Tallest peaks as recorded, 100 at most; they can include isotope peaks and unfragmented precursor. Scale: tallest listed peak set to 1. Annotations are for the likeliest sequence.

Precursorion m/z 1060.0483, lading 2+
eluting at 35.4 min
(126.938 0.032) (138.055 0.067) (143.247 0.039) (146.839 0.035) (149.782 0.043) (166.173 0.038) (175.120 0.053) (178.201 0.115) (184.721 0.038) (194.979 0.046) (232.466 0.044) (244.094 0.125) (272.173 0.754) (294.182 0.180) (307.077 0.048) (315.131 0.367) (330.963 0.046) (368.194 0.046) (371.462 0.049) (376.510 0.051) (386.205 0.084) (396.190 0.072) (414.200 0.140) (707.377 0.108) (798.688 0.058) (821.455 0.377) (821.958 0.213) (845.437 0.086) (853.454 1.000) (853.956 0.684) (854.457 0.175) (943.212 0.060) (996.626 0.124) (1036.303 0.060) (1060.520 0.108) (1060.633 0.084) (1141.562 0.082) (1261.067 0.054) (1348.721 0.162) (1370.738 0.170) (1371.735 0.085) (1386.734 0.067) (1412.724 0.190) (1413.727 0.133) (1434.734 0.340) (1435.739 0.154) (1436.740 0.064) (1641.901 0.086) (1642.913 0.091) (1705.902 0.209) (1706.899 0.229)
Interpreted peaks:
m/z 175.120: y1
m/z 272.173: y2
m/z 1412.724: y13
m/z 1705.902: y16
m/z 853.454: y16++
m/z 244.094: b2
m/z 315.131: b3
m/z 414.200: b4
m/z 707.377: b7
m/z 1348.721: y13-CH4SO
m/z 1641.901: y16-CH4SO
m/z 821.455: y16-CH4SO++
m/z 396.190: b4-H2O
m/z 386.205: a4
m/z 294.182: int. VPP
m/z 821.958: y16-CH4SO++ isotope
m/z 853.956: y16++ isotope
m/z 854.457: y16++ 2nd isotope
m/z 1413.727: y13 isotope
m/z 1642.913: y16-CH4SO isotope
m/z 1706.899: y16 isotope
Peptide candidates:
* QDAVPPVPAALQSM[Oxidation]PTLDPR - strong, 90%
Theoretical neutral mass: 2118.0779 Da | Matched intensity: 70% | Bond coverage: 6 of 19

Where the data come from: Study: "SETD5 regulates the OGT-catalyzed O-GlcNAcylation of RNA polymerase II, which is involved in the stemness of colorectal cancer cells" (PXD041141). Taxon: Homo sapiens. The study asks how SETD5 drives stemness of colorectal cancer cells and whether it mediates OGT-catalyzed O-GlcNAcylation of RNA polymerase II. For mass spectrometry, Flag-tagged SETD5 was expressed in HEK293T cells together with OGT under OGA inhibitor (Thiamet-G) treatment, immunoprecipitated, and gel-digested to map its O-GlcNAcylation sites. The sample: strain: HEK293T; material: cells, anti-FLAG immunoprecipitate (SETD5 gel band); genotype: Flag-SETD5 and OGT overexpression; treatment: Thiamet-G (OGA inhibitor); extract: anti-FLAG immunoprecipitation, in-gel tryptic digest. Proteolysis was carried out with trypsin. Instrument: Orbitrap Fusion Lumos, HCD.